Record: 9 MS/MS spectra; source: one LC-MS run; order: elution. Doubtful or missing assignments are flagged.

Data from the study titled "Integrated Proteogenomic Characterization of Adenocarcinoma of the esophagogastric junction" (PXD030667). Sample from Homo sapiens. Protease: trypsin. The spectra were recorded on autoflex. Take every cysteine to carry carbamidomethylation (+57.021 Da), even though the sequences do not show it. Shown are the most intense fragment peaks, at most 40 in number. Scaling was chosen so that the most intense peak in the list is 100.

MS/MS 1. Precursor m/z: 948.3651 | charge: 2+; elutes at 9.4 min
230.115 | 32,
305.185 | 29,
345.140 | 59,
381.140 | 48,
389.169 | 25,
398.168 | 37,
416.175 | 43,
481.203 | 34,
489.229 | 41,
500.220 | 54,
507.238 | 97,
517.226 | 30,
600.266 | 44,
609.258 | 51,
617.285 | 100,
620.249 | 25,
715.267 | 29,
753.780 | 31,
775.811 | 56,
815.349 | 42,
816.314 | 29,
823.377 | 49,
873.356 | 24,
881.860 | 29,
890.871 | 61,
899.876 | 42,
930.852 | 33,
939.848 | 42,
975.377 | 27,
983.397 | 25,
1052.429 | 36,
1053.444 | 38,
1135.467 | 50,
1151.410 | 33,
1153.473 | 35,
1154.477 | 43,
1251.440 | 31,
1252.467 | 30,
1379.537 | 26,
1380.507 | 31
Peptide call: TQDATQTS[Phospho]CSTQSDASK - 0.60; TQDATQTSCSTQS[Phospho]DASK - 0.20; TQDATQTSCSTQSDAS[Phospho]K - 0.10
The peaks do not settle the modification site.
Taxon: Homo sapiens
Matched peaks, assuming the first: 617.285 y6-18, 507.238 y5, 345.140 b3, 823.377 y8, 1154.477 y11-98 13C, 416.175 b4, 815.349 b8-98, 939.848 parent-17^2, 489.229 y5-18, 398.168 b4-18, 1052.429 y10-98, 1153.473 y11-98, 230.115 b2, 1251.440 y11, 517.226 b5, 305.185 y3, 975.377 b9-98, 1379.537 y12, 983.397 y9

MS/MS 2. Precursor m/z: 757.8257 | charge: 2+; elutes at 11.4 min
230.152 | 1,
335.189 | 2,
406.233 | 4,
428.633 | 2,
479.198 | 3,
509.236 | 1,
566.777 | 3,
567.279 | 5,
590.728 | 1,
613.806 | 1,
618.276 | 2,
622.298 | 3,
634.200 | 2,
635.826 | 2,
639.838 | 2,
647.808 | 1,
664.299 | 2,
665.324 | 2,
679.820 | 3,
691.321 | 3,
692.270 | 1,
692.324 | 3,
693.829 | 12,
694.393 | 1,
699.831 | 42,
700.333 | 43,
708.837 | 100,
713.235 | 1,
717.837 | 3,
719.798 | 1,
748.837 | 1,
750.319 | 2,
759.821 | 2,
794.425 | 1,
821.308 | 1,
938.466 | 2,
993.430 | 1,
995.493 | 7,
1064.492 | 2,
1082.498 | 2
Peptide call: SS[Phospho]QHGGSSTSLASTK - 0.55; S[Phospho]SQHGGSSTSLASTK - 0.45
The peaks do not settle the modification site.
Taxon: Homo sapiens
Matched peaks, assuming the first: 708.837 parent-98^2, 995.493 y11, 406.233 y4, 566.777 y12^2, 479.198 b5-98, 622.298 y13-17^2, 335.189 y3, 665.324 y14-98^2, 938.466 y10, 1082.498 b12-98, 634.200 b6, 590.728 b12^2, 230.152 y2-18, 794.425 y8

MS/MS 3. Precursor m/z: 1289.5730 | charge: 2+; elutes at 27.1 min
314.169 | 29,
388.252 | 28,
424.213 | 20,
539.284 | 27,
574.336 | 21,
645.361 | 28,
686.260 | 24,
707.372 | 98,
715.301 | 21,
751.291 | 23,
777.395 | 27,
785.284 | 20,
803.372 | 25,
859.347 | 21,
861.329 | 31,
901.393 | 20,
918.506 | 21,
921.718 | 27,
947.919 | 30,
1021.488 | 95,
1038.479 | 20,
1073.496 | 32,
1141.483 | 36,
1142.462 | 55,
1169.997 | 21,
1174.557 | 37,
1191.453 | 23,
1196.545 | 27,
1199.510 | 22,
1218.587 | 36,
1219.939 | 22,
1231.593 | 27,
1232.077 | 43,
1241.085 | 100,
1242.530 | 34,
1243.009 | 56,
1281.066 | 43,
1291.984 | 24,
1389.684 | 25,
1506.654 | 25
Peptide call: APKPPTDGSTS[Phospho]PTSTPSEDQEALGK - 0.40; APKPPTDGSTSPTS[Phospho]TPSEDQEALGK - 0.20; APKPPTDGST[Phospho]SPTSTPSEDQEALGK - 0.10; APKPPTDGS[Phospho]TSPTSTPSEDQEALGK - 0.10
The peaks do not settle the modification site.
Taxon: Homo sapiens
Matched peaks, assuming the first: 707.372 b7, 1021.488 b11-98, 1281.066 parent-17^2, 1174.557 y11, 1141.483 y22^2, 1073.496 y10, 314.169 int EAL, 388.252 y4, 645.361 y6, 1196.545 y23-18^2, 686.260 int PSEDQE, 1199.510 b12-17, 574.336 b6-18, 901.393 b18-17^2

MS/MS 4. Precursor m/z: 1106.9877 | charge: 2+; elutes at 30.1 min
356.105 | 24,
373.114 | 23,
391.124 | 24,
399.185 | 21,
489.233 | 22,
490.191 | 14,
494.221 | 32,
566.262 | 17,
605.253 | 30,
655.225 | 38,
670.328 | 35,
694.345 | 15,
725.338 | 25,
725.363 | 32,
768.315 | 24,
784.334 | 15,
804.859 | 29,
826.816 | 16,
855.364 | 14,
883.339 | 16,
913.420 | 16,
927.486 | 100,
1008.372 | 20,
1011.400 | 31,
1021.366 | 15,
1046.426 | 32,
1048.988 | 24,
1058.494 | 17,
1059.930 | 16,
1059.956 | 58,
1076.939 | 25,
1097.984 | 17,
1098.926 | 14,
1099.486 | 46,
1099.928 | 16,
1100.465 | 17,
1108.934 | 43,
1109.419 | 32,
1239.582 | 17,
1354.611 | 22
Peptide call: EAFEQPQTSST[Phospho]PPRDLDSK - 0.35; EAFEQPQTSS[Phospho]TPPRDLDSK - 0.10; EAFEQPQTS[Phospho]STPPRDLDSK - 0.05
The peaks do not settle the modification site.
Matched peaks, assuming the first: 927.486 y8, 605.253 b5, 804.859 y14^2, 1097.984 parent-18^2, 913.420 b8-18

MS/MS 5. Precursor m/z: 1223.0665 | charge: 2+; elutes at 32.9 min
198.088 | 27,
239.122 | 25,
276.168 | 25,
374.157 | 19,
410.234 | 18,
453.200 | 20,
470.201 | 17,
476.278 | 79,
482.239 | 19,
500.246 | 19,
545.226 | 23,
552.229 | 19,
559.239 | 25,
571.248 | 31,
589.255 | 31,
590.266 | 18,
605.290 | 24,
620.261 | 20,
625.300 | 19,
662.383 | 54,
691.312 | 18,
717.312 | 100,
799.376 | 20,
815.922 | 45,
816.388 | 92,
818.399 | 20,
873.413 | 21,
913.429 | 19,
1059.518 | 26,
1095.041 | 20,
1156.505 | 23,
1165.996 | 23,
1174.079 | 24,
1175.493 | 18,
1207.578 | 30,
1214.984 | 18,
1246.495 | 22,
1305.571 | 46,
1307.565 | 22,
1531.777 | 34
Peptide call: ASASGSGAQVGGPISSGSSAS[Phospho]SVTVTR - 0.40; ASASGSGAQVGGPISSGSS[Phospho]ASSVTVTR - 0.30; ASASGSGAQVGGPISSGS[Phospho]SASSVTVTR - 0.15
The peaks do not settle the modification site.
Taxon: Homo sapiens
Matched peaks, assuming the first: 717.312 b9, 816.388 b10, 476.278 y4, 662.383 y6, 1305.571 y13, 815.922 y18-98^2, 1531.777 y17-98, 571.248 b8-18, 589.255 b8, 1207.578 y13-98, 1059.518 y24-98^2, 276.168 y2, 1174.079 parent-98^2, 873.413 b11, 1095.041 y25-98^2

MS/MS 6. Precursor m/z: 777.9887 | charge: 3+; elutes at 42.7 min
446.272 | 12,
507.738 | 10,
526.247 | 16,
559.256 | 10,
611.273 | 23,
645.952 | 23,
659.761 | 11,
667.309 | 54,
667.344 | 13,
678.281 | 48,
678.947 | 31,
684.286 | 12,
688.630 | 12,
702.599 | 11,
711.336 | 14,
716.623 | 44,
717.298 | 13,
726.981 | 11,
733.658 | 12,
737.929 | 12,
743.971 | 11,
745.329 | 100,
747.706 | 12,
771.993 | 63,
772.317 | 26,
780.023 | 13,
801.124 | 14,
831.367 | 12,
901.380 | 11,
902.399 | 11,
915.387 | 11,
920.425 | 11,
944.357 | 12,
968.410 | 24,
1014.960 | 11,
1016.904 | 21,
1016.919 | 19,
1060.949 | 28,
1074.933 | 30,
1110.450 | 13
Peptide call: IADPEHDHTGFLT[Phospho]EY[Phospho]VATR - 0.70; IADPEHDHTGFLT[Phospho]EYVAT[Phospho]R - 0.05; IADPEHDHTGFLTEY[Phospho]VAT[Phospho]R - 0.05
The peaks do not settle the modification site.
Taxon: Homo sapiens
Matched peaks, assuming the first: 745.329 parent-98^3, 771.993 parent-18^3, 667.309 b12^2, 1060.949 y18-98^2, 772.317 parent-17^3, 1016.919 y16^2, 526.247 b5, 446.272 y4, 901.380 y7-98, 915.387 b8, 507.738 y8-98^2

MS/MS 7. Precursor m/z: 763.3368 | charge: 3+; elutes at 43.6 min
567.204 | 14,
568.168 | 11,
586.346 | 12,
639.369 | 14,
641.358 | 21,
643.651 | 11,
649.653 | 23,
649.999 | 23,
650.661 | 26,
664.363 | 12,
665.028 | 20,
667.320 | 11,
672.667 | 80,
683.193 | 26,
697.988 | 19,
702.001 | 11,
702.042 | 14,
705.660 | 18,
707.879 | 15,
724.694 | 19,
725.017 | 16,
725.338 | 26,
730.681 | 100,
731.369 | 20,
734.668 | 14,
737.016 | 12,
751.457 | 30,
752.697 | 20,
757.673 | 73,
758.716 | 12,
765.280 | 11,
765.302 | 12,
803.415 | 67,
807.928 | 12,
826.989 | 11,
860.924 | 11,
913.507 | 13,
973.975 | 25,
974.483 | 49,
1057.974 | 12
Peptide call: SSS[Phospho]PEDPERDEEVLNHVLR - 0.35; S[Phospho]SSPEDPERDEEVLNHVLR - 0.15; SS[Phospho]SPEDPERDEEVLNHVLR - 0.10
The peaks do not settle the modification site.
Matched peaks, assuming the first: 730.681 parent-98^3, 757.673 parent-17^3, 803.415 y13^2, 974.483 y16^2 13C, 751.457 y6, 683.193 b6, 973.975 y16^2, 649.653 y16^3, 860.924 y14^2, 568.168 b5

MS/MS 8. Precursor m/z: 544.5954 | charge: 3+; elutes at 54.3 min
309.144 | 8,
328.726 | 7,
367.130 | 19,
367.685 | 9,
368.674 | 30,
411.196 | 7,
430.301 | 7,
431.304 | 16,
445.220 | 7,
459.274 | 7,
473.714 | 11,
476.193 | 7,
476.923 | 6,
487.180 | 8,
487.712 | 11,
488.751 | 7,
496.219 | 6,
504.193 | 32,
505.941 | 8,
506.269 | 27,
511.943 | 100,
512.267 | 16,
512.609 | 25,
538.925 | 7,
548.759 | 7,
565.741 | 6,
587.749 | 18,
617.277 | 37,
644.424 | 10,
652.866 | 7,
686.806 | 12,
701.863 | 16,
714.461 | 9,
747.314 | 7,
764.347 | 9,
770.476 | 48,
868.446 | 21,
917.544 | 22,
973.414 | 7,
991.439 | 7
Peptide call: DNHHLFGS[Phospho]TLLGIK - 0.70; DNHHLFGST[Phospho]LLGIK - 0.25
The peaks do not settle the modification site.
Taxon: Homo sapiens
Matched peaks, assuming the first: 511.943 parent-98^3, 770.476 y8-98, 617.277 b5, 504.193 b4, 917.544 y9-98, 868.446 y8, 367.130 b3, 701.863 y12^2, 686.806 b12^2, 644.424 y6, 764.347 b6, 309.144 b5^2, 430.301 y4, 652.866 y12-98^2, 459.274 y9-98^2, 991.439 b9-98, 411.196 b7^2, 538.925 parent-17^3, 747.314 b6-17, 496.219 b9-98^2

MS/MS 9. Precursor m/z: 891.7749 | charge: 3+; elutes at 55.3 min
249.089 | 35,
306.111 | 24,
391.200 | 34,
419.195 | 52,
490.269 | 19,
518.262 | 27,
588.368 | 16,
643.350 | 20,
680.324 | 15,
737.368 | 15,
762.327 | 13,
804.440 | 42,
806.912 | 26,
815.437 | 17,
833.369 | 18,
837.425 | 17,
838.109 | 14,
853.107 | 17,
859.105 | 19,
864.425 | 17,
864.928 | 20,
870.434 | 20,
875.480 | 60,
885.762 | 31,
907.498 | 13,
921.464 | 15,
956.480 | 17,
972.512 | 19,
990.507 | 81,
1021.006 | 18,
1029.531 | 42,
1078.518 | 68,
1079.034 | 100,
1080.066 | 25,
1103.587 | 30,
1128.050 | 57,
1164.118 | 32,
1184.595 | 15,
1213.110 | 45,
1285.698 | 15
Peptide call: M[Oxidation]TGLVDEAIDTKS[Phospho]LLDASEEAIKK - 0.90; M[Oxidation]TGLVDEAIDT[Phospho]KSLLDASEEAIKK - 0.05
The peaks do not settle the modification site.
Formula: C110H190N27O45PS
Bond coverage: 14 of 23
Taxon: Homo sapiens
Order not fixed by the main ion series: M1-T2, T11-L14, S18-E19, E20-K24
Matched peaks, assuming the first: 990.507 y9, 1078.518 y19^2, 875.480 y8, 1128.050 y20^2, 419.195 b4, 1213.110 y22^2, 1029.531 y19-98^2, 804.440 y7, 249.089 b2, 391.200 a4, 1164.118 y22-98^2, 885.762 parent-18^3, 1103.587 y10, 518.262 b5, 806.912 y14^2, 306.111 b3, 864.928 y15^2 13C, 643.350 y12-98^2, 870.434 parent-64^3, 859.105 parent-98^3, 490.269 a5, 1021.006 y18^2, 833.369 b8, 815.437 y15-98^2, 956.480 y17^2, 864.425 y15^2, 588.368 y5, 1285.698 y12-98, 680.324 b13-98^2, 1184.595 y21^2, 762.327 b7, 907.498 y17-98^2